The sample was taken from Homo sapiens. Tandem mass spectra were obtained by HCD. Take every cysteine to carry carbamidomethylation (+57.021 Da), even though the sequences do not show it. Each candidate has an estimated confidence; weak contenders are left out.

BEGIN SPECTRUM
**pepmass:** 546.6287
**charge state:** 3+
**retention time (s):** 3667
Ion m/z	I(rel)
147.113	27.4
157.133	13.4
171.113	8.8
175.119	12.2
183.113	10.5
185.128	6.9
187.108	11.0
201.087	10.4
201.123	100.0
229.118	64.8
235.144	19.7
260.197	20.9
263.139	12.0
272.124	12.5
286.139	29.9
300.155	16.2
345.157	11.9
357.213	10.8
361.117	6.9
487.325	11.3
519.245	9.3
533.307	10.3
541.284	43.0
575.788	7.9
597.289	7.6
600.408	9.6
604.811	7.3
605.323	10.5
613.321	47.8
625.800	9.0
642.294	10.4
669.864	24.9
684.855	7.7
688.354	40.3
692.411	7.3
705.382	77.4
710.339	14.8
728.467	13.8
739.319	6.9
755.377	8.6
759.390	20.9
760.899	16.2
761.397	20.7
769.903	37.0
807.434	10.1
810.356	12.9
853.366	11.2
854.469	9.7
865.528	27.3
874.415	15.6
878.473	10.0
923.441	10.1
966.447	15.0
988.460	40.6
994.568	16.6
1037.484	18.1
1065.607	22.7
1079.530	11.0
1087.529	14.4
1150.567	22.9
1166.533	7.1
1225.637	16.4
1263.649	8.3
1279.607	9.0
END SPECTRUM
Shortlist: {"VEALCAEHQINLIK": "confident, 99%"}
Chemical formula: C71H120N20O22S | Calculated monoisotopic mass: 1636.8607 Da | Precursor mass error: +2.2 ppm | Intensity explained: 53% | Bond coverage: 12 of 13 | Source protein: Small ribosomal subunit protein eS12 (RPS12, P25398) | Position in protein: 65-78 | Species: Homo sapiens | Order not shown by the fragments: N11-L12
Peak annotations: 147.11 [y1], 157.13 [int(AL-CO)], 185.13 [int(AL)], 201.09 [int(EA)], 201.12 [a2], 229.12 [b2], 260.20 [y2], 300.16 [b3], 345.16 [int(ALC)], 361.12 [int(CAE)], 487.33 [y4], 533.31 [y9²⁺], 600.41 [y5], 604.81 [y10-NH3²⁺], 613.32 [y10²⁺], 669.86 [y11²⁺], 705.38 [y12²⁺], 728.47 [y6], 760.90 [y13-H2O²⁺], 761.40 [y13-NH3²⁺], 769.90 [y13²⁺], 865.53 [y7], 994.57 [y8], 1065.61 [y9], 1225.64 [y10]